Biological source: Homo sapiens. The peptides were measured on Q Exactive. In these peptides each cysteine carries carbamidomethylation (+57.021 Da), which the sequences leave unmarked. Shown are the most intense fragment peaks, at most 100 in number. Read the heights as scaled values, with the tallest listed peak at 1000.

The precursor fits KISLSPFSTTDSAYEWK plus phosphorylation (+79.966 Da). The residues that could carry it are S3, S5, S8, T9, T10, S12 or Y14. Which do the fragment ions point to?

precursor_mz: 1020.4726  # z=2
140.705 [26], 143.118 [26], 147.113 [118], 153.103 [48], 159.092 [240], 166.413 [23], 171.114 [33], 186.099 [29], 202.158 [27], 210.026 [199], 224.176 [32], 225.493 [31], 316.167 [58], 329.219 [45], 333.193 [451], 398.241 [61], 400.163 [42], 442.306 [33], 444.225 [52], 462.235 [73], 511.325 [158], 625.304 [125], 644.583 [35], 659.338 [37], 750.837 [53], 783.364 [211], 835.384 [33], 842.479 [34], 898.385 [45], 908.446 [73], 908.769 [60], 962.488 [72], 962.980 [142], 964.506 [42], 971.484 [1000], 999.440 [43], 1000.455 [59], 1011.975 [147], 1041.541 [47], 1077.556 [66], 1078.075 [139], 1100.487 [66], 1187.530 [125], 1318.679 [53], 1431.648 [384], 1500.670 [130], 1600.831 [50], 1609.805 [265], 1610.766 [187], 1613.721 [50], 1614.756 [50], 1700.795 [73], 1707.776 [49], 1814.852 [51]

S5 bears the modification, and the peptide is KISLS(ph)PFSTTDSAYEWK. The signal assigned to b3 at 329.219 and b4 at 442.306 is compatible with S5 and not with S3. It is S5, and not S8, that fits y10 at 1187.530 and y12 at 1431.648. y9 at 1100.487, y10 at 1187.530 and y12 at 1431.648 can be explained by S5 but not by T9.

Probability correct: 99%
Annotation:
mz,ion
971.484,precursor-H3PO4^2
333.193,y2
1431.648,y12
1609.805,b15-H3PO4
159.092,immonium W
783.364,y6
511.325,b5-H3PO4
1011.975,precursor-NH3^2
1500.670,y13-H3PO4
1187.530,y10
625.304,y4
147.113,y1
1700.795,y15-H3PO4
462.235,y3
1100.487,y9
316.167,y2-NH3
750.837,y13-H3PO4^2
444.225,y3-H2O
1613.721,y14-H3PO4
1707.776,b15
329.219,b3
898.385,y7
999.440,y8
659.338,b13-H3PO4^2
842.479,b8-H3PO4
442.306,b4
224.176,b2-H2O